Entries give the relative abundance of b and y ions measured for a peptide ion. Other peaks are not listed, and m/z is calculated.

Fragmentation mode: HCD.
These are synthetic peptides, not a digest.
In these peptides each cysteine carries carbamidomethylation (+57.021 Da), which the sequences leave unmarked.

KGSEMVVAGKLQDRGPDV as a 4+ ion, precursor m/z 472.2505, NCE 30
118.09 12 y1
186.12 18 b2
273.16 1 b3
330.17 3 y3
387.19 2 y4
402.20 25 b4
418.90 3 y12³⁺
514.28 14 y9²⁺
533.24 60 b5
538.62 1 y15³⁺
542.79 39 y10²⁺
543.29 29 y5
550.81 1 b11²⁺
551.96 6 b16³⁺
578.31 100 y11²⁺
590.31 6 b17³⁺
627.84 80 y12²⁺
632.31 46 b6
658.32 8 y6
677.38 7 y13²⁺
731.38 6 b7
786.37 19 y7
899.46 26 y8
1084.57 4 y10
1155.61 1 y11

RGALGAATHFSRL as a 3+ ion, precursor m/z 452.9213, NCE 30
263.66 4 b6²⁺
285.17 3 b3
299.18 4 b7²⁺
330.18 73 y5²⁺
349.70 7 b8²⁺
375.24 29 y3
380.71 26 y6²⁺
416.23 8 y7²⁺
418.23 21 b9²⁺
455.27 21 b5
480.26 2 y9²⁺
522.30 100 y4
526.31 52 b6
597.35 49 b7
600.83 3 y12²⁺
659.36 51 y5
698.39 52 b8
760.41 18 y6
831.45 6 y7
959.51 3 y9

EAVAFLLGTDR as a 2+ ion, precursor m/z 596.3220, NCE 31
175.12 19 y1
201.09 60 b2
290.15 4 y2
300.16 32 b3
371.19 12 b4
391.19 9 y3
411.23 2 y7²⁺
448.22 92 y4
518.26 6 b5
561.30 92 y5
631.34 5 b6
674.38 86 y6
821.45 96 y7
892.49 100 y8
991.56 25 y9
1062.59 2 y10

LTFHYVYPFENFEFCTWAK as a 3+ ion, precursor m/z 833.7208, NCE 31
147.11 13 y1
215.14 2 b2
218.15 16 y2
381.20 2 b6²⁺
404.23 22 y3
406.69 2 y6²⁺
462.73 5 b7²⁺
499.27 13 b4
505.28 23 y4
511.26 20 b8²⁺
544.75 2 y8²⁺
649.32 7 b10²⁺
662.33 30 b5
665.31 33 y5
706.34 3 b11²⁺
761.40 58 b6
779.87 13 b12²⁺
788.35 7 y12²⁺
812.38 73 y6
869.88 2 y13²⁺
924.46 100 b7
941.42 62 y7
1021.51 2 b8
1088.49 21 y8
1168.58 12 b9
1202.53 21 y9
1297.63 9 b10
1331.57 11 y10
1411.67 5 b11
1478.64 3 y11